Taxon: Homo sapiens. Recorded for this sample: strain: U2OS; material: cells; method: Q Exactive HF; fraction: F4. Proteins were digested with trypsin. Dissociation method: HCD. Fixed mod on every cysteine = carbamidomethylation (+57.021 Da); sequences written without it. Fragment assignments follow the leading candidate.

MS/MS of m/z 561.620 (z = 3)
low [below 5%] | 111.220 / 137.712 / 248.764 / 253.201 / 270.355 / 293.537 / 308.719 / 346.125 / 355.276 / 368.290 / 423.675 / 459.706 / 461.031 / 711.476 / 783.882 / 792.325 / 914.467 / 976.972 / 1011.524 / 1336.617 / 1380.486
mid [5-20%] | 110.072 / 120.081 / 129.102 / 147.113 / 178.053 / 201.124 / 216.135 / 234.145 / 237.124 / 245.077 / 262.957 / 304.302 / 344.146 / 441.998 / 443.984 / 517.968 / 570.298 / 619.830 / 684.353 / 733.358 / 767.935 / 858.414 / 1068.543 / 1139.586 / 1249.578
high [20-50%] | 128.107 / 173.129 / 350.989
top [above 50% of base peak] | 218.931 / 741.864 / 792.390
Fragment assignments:
- 147.113: y1 +K
- 234.145: y2 +S
- 1068.543: y8
- 1139.586: y9 +A
- 570.298: y9++
- 619.830: y10++ +V
- 684.353: y11++ +E
- 741.864: y12++ +D
- 792.390: y13++ +T
- 201.124: b2 +VT
- 1336.617: b11
- 129.102: y1-H2O
- 216.135: y2-H2O
- 733.358: y12-NH3++
- 783.882: y13-NH3++
- 173.129: a2
- 245.077: internal DE
- 344.146: internal DEV
- 346.125: internal TDE
Match: VTDEVATYRDWISK
Chance of being right: 99%
Molecular formula: C75H115N19O25
Theoretical neutral mass: 1681.8312 Da
Explained intensity: 55%
Cleavages seen: 9 of 13
Taxon: Homo sapiens
Order taken from the database: T7-W11